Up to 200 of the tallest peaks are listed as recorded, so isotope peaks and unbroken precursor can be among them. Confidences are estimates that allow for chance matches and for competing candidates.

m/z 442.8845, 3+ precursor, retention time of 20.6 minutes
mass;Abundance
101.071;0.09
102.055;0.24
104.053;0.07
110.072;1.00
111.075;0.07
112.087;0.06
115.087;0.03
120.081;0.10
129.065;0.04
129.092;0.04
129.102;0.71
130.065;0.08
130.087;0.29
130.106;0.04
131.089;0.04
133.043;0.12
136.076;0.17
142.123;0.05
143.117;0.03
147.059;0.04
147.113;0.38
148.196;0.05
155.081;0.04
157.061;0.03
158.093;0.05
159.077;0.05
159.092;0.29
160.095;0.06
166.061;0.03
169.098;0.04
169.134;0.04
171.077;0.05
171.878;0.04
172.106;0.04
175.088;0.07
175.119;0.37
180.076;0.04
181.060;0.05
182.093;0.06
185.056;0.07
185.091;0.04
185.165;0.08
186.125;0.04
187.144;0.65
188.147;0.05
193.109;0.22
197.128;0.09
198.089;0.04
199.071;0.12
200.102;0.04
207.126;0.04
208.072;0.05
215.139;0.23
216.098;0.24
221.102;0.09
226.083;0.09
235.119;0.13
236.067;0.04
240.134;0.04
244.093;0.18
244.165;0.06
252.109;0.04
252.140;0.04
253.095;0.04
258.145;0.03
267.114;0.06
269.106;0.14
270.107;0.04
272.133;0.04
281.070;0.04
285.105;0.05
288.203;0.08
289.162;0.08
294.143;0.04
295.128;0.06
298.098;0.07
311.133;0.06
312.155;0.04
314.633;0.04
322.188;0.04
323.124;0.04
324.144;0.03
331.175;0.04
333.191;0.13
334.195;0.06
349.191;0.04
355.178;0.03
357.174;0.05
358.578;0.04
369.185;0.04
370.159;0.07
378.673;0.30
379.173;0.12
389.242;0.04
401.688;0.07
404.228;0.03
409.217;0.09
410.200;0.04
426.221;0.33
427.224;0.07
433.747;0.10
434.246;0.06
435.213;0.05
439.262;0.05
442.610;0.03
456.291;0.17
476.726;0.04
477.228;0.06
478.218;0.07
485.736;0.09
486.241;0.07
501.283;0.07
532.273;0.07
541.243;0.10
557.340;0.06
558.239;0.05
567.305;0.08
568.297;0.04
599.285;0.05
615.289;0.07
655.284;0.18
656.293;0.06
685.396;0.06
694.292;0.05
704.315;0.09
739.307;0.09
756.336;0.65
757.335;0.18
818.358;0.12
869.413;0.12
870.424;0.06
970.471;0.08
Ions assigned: 175.119 (y1 +R), 289.162 (y2 +N), 426.221 (y3 +H), 541.243 (y4 +D), 655.284 (y5 +N), 756.336 (y6 +T), 378.673 (y6²⁺), 869.413 (y7 +I), 435.213 (y7²⁺), 970.471 (y8 +T), 485.736 (y8²⁺), 244.093 (b2 +NE), 357.174 (b3 +I), 158.093 (y1-NH3), 272.133 (y2-NH3), 739.307 (y6-NH3), 370.159 (y6-NH3²⁺), 476.726 (y8-H2O²⁺), 477.228 (y8-NH3²⁺), 226.083 (b2-H2O), 216.098 (a2), 102.055 (E immonium), 110.072 (H immonium), 112.087 (R-NH3 immonium), 111.075 (H immonium iso1), 379.173 (y6²⁺ iso1), 427.224 (y3 iso1), 486.241 (y8²⁺ iso1), 757.335 (y6 iso1), 870.424 (y7 iso1)
Top hit: NEITITNDHNR
P(correct): 0.99
Not ruled out: none in contention
Mods: none
Chemical formula: C53H87N19O21
Calculated monoisotopic mass: 1325.6324 Da

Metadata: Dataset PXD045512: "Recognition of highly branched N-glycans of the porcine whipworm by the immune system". Source organism: Trichuris suis. Digestion: trypsin. Tandem mass spectra were obtained on Q Exactive.